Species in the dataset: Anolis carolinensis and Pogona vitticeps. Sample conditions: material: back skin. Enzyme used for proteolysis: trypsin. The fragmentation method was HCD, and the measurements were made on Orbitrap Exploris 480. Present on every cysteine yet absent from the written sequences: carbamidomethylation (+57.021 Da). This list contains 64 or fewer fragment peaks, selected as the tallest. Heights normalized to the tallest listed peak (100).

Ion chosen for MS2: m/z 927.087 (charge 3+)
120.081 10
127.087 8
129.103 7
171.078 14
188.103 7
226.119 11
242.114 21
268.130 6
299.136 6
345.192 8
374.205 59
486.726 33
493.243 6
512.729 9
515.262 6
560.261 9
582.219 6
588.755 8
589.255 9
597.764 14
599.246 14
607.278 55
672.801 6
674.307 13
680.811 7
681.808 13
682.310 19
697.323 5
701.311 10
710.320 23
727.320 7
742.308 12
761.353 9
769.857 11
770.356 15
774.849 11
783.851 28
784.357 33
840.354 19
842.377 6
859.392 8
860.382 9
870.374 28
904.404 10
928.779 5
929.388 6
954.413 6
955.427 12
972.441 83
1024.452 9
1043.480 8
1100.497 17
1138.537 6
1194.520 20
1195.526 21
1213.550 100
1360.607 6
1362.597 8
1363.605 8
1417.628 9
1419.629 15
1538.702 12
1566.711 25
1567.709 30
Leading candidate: GGP(+15.99)GDRGEQGPP(+15.99)GPAGFP(+15.99)GAP(+15.99)GQNGEP(+15.99)GGK (prob. 35%)
Identified fragments: 120.081 Imm-F, 129.103 y1-H2O, 171.078 int GP(+15.99), 226.119 int GPA, 242.114 int P(+15.99)GA, 268.130 int GPP(+15.99), 299.136 int P(+15.99)GQ, 374.205 y4, 486.726 y10²⁺, 493.243 int PP(+15.99)GPAG, 512.729 b11²⁺, 560.261 y6, 588.755 b13-H2O²⁺, 589.255 b13-NH3²⁺, 597.764 b13²⁺, 599.246 int P(+15.99)GQNGE, 607.278 y13²⁺, 672.801 b15-H2O²⁺, 674.307 y7, 680.811 y14²⁺, 681.808 b15²⁺, 682.310 b15²⁺+i, 701.311 b16-H2O²⁺, 710.320 b16²⁺, 742.308 b8, 774.849 b17-H2O²⁺, 783.851 b17²⁺, 784.357 y8-H2O, 842.377 y9-NH3, 859.392 y9, 860.382 b19-NH3²⁺, 870.374 b9, 904.404 b20²⁺, 955.427 y21²⁺, 972.441 y10, 1024.452 b11, 1043.480 y11, 1100.497 y12, 1194.520 b13, 1195.526 y13-H2O, 1213.550 y13, 1360.607 y14, 1362.597 b15, 1363.605 b15+i, 1417.628 y15, 1419.629 b16, 1538.702 a17, 1566.711 b17, 1567.709 y17-H2O